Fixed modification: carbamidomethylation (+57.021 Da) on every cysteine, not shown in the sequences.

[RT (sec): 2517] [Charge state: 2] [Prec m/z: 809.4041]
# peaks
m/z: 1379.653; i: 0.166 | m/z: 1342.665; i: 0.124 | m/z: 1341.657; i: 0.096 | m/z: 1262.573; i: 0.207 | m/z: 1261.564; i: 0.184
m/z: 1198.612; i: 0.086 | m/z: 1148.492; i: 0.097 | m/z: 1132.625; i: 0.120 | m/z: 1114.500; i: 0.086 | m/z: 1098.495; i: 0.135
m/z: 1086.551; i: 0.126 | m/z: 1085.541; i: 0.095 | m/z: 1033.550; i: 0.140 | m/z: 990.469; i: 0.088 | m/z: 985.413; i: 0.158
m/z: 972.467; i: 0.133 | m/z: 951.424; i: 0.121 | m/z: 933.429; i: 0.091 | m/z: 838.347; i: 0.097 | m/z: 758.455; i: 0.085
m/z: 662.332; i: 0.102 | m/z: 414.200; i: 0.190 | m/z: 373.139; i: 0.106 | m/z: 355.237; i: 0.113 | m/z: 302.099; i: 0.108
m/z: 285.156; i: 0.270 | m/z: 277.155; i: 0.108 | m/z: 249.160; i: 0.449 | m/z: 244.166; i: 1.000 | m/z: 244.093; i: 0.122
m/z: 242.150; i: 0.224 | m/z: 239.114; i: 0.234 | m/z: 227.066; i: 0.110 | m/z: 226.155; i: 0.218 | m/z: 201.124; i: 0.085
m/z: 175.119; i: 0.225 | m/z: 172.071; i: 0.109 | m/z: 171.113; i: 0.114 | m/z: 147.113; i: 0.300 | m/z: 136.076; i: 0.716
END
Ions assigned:
- imm(Y), 136.076
- y1, 147.113
- y2-H2O, 226.155
- int HT, 239.114
- y2, 244.166
- a2, 249.160
- b2, 277.155
- y11-H2O++, 662.332
- b8, 951.424
- b9, 1114.500
- b10, 1261.564
- b10 13C, 1262.573
- y11, 1341.657
- y11 13C, 1342.665
Candidate peptides:
- LYGSEYHTYFLPK | 99%
Mods: none
Formula: C79H108N16O21
Calculated monoisotopic mass: 1616.7875 Da
Matched intensity: 54%
Cleavages seen: 6 of 12
Stretches of unproven order: L1-Y2, G3-T8

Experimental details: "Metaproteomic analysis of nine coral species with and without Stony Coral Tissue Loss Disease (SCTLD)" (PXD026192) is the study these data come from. Conditions of this sample: organism: Meandrina meandrites; material: coral nubbin (tissue with skeleton). The protease used was trypsin. Instrument of acquisition: Orbitrap Fusion Lumos.